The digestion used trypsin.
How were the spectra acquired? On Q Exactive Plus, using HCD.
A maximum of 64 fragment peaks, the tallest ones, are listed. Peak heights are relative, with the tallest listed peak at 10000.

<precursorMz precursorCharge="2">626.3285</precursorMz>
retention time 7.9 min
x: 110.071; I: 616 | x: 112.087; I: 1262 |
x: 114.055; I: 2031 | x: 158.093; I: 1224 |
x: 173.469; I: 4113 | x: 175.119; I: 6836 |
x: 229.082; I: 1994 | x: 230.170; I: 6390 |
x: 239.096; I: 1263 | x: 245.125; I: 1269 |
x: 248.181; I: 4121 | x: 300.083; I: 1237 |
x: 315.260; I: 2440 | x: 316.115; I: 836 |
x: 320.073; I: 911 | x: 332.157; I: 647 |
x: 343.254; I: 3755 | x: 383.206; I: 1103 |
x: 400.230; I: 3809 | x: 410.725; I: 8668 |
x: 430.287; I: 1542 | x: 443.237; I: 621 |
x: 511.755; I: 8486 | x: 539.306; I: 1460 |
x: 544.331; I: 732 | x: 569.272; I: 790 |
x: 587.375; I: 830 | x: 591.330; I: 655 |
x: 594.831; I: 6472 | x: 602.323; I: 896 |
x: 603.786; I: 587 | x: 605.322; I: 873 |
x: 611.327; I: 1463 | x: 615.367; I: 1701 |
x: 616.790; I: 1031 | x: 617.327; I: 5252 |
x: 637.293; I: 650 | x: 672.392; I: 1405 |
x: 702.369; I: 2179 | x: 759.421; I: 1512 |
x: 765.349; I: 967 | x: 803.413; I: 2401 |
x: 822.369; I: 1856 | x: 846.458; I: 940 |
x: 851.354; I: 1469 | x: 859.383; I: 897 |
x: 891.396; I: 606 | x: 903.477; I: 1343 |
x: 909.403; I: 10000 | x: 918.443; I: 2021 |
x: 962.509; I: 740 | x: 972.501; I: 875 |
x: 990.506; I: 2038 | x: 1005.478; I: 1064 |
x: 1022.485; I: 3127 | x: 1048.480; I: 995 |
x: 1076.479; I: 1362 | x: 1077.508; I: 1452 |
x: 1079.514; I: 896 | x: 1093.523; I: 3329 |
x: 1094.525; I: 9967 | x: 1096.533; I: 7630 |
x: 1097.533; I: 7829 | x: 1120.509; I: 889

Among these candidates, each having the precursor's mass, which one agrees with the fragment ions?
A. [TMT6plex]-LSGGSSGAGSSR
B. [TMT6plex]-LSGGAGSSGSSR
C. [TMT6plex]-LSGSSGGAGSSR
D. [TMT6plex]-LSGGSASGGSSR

Choice B ([TMT6plex]-LSGGAGSSGSSR). Count the b and y ions that match: 10 for A, 14 for B, 9 for C and 10 for D.

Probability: 99%
Fragment annotation: 112.087 [Imm-R-NH3], 158.093 [y1-NH3], 175.119 [y1], 230.170 [cleaved tag], 245.125 [y2-NH3], 315.260 [a1], 332.157 [y3-NH3], 343.254 [b1], 430.287 [b2], 544.331 [b4], 587.375 [a5], 615.367 [b5], 617.327 [prec-H2O++], 637.293 [y7], 672.392 [b6], 759.421 [b7], 765.349 [y9], 822.369 [y10], 846.458 [b8], 891.396 [y11-H2O], 903.477 [b9], 909.403 [y11], 962.509 [a10], 972.501 [b10-H2O], 990.506 [b10]